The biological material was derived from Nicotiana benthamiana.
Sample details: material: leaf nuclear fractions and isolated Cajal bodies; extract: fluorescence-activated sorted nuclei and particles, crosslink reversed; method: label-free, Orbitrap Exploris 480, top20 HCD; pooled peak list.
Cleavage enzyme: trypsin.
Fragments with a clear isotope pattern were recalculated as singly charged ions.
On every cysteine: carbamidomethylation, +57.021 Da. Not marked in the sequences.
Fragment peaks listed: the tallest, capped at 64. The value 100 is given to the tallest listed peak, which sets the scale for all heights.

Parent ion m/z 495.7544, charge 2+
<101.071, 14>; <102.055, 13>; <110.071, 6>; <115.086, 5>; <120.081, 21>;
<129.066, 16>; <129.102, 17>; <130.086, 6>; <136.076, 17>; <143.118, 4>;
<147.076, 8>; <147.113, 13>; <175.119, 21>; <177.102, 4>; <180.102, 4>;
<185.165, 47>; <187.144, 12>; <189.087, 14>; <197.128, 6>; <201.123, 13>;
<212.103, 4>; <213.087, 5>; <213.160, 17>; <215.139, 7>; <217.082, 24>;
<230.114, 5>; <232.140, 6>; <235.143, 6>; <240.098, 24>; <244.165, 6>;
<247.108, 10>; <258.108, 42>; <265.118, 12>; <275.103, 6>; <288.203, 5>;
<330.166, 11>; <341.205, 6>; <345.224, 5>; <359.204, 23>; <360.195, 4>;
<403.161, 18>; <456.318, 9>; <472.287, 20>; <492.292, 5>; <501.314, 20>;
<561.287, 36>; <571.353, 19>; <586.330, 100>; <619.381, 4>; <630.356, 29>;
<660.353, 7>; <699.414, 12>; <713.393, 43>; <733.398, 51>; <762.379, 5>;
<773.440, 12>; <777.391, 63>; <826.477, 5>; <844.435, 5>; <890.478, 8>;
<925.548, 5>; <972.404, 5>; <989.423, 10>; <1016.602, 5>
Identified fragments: {"immonium Q": 101.071, "a1": 102.055, "immonium F": 120.081, "y1": 175.119, "a2": 230.114, "b2-H2O": 240.098, "b2": 258.108, "y4": 472.287, "y5": 586.330, "y6": 733.398, "y7-NH3": 844.435}
Peptide call: EQFNVTPR
Match probability: 60%
Lower-ranked matches: [Acetyl]-SQFPSQVR (prob. 10%)